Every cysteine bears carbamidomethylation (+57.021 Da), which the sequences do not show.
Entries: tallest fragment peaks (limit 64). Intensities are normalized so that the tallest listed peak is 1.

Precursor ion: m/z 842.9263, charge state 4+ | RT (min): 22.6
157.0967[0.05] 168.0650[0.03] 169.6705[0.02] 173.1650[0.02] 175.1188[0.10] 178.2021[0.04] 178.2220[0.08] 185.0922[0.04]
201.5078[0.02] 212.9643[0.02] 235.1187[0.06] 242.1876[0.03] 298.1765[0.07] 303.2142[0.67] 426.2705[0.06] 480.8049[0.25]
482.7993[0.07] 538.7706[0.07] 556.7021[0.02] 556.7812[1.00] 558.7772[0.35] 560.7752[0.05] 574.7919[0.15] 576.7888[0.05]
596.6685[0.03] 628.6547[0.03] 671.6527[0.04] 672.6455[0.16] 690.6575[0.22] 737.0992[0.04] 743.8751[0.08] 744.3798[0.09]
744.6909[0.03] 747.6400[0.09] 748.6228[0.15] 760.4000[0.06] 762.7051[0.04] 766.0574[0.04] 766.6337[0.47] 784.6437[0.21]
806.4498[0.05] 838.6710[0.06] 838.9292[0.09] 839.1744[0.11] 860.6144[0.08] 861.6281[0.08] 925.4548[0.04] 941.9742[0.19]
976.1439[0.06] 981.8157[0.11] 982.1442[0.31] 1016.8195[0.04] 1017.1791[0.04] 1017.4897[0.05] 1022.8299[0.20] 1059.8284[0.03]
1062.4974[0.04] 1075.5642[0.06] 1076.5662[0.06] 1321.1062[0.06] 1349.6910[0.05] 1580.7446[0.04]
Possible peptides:
- SPLKPHGSRDHHHPHEPHEHGRPPPPDKR (0.90)
Mods: none; Molecular formula: C146H218N54O40; Theoretical neutral mass: 3367.6684 Da; Intensity explained: 37%; Protein match: Histidine-rich glycoprotein (HRG, F6ZZL9); Taxon: Macaca mulatta; Residues whose order the peaks leave open: S1-P2, P5-D10, P14-E16, P17-R22, P23-D27
Fragment assignments:
- y2, 303.2142
- y25^3 13C, 982.1442
- b27^3, 1022.8299
- y16^2, 941.9742
- y25^3, 981.8157
- parent-NH3^4 13C2, 839.1744
- y1, 175.1188
- b13^2 13C, 744.3798
- parent-NH3^4 13C, 838.9292
- b13^2, 743.8751
- b3, 298.1765
- y13^2, 760.4000
- b10 13C, 1076.5662
- b4, 426.2705
- parent-NH3^4, 838.6710
- b10, 1075.5642
- b12, 1349.6910
- y7, 806.4498
- a2, 157.0967
- b16^2, 925.4548
- b2, 185.0922

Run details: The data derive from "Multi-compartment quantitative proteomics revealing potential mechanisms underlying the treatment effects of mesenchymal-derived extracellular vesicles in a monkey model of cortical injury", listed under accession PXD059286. The sample was taken from Macaca mulatta. Sample details: material: depleted plasma; health: cortical injury of primary motor cortex; time: 14 days after injury (before second infusion). Cleaved with trypsin. The fragmentation method was HCD, and the measurements were made on Orbitrap Fusion Lumos.